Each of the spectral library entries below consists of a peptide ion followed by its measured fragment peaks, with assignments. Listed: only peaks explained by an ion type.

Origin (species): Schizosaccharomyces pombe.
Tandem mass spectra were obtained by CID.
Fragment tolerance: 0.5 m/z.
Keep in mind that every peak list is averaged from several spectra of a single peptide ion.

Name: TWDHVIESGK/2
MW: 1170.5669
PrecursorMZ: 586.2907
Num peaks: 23
187.10 5 y2-NH3
204.10 8 y2
260.20 36 a2
288.10 24 b2
291.10 20 y3
385.20 11 y7(2+) or b3-H2O
403.10 15 b3
420.10 23 y4
442.80 25 y8(2+)
535.90 23 y9(2+)
540.20 15 b4
577.10 73 prec-H2O(2+)
611.20 4 a5
639.20 21 b5
640.20 6 b5 iso1
769.30 43 y7
770.40 11 y7 iso1
863.40 6 b7-H2O
881.30 35 b7
884.40 100 y8
885.40 31 y8 iso1
968.30 7 b8
1025.40 6 b9
Confidence: 99%

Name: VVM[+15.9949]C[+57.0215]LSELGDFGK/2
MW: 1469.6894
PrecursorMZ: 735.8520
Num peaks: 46
346.20 5 b3
351.30 15 y3
466.30 12 y4
505.30 2 y5-H2O
523.30 39 y5
524.30 3 y5 iso1
591.40 4 a5
619.30 20 b5
620.30 4 b5 iso1
627.90 9 y11-H2O(2+)
636.70 100 y11(2+)
686.50 9 y12(2+)
688.40 4 b6-H2O
706.30 8 b6
707.20 5 b6 iso1
726.70 26 prec-H2O(2+)
747.40 4 y7-H2O
765.40 19 y7
766.40 4 y7 iso1
817.40 5 b7-H2O
834.40 5 y8-H2O
835.40 11 b7
836.30 3 b7 iso1
852.40 62 y8
853.40 12 y8 iso1
930.40 7 b8-H2O
931.60 3 b8-H2O iso1
948.40 25 b8
949.50 6 b8 iso1
965.50 14 y9
966.50 3 y9 iso1
987.50 3 b9-H2O
1005.40 9 b9
1006.50 3 b9 iso1
1108.50 3 y10-NH3
1120.40 9 b10
1121.60 3 b10 iso1
1125.50 33 y10
1126.50 8 y10 iso1
1249.50 5 b11-H2O
1267.50 13 b11
1268.40 5 b11 iso1
1272.50 14 y11
1273.60 4 y11 iso1
1324.50 4 b12
1325.40 2 b12 iso1
Confidence: 99%

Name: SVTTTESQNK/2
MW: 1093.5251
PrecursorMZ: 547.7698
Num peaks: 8
187.10 4 b2
454.70 31 y8(2+)
472.30 5 b5-H2O
538.80 100 prec-H2O(2+)
706.30 12 y6 or b7
807.30 16 y7
908.40 61 y8
909.40 5 y8 iso1
Confidence: 98%